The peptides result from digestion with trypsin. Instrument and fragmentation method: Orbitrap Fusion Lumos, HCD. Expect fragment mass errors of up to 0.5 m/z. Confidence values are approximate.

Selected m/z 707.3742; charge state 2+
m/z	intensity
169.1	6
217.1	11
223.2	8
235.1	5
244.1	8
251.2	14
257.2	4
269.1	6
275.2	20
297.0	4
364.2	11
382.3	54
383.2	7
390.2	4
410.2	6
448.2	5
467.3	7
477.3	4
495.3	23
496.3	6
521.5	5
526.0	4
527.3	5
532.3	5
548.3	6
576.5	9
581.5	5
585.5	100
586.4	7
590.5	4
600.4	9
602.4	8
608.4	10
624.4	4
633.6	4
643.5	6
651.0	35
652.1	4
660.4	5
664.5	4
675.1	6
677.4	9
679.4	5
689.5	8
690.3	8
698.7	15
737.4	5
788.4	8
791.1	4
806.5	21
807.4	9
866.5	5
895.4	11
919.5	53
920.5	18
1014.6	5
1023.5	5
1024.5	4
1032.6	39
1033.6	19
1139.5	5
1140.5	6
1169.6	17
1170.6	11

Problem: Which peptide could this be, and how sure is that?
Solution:
* IMHLIEEASDKK	99%

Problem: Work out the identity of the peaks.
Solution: 275.2 is y_2; 390.2 is y_3; 548.3 is y_5; 677.4 is y_6; 806.5 is y_7; 919.5 is y_8; 1032.6 is y_9; 1169.6 is y_10; 585.5 is y_10^2; 651.0 is y_11^2; 382.3 is b_3; 495.3 is b_4; 608.4 is b_5; 737.4 is b_6; 866.5 is b_7; 1024.5 is b_9; 1139.5 is b_10; 257.2 is y_2-H2O; 660.4 is y_6-NH3; 788.4 is y_7-H2O; 1014.6 is y_9-H2O; 576.5 is y_10-H2O^2; 364.2 is b_3-H2O; 590.5 is b_5-H2O; 217.1 is a_2; 467.3 is a_4; 698.7 is precursor-H2O^2; 383.2 is b_3 isotope; 496.3 is b_4 isotope; 807.4 is y_7 isotope; 920.5 is y_8 isotope; 1033.6 is y_9 isotope; 1170.6 is y_10 isotope

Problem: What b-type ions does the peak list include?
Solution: b3, b4, b5, b6, b7, b9 and b10.

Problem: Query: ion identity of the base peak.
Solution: Identity of m/z 585.5: y_10^2 - the last 10 residues (HLIEEASDKK), charge 2+.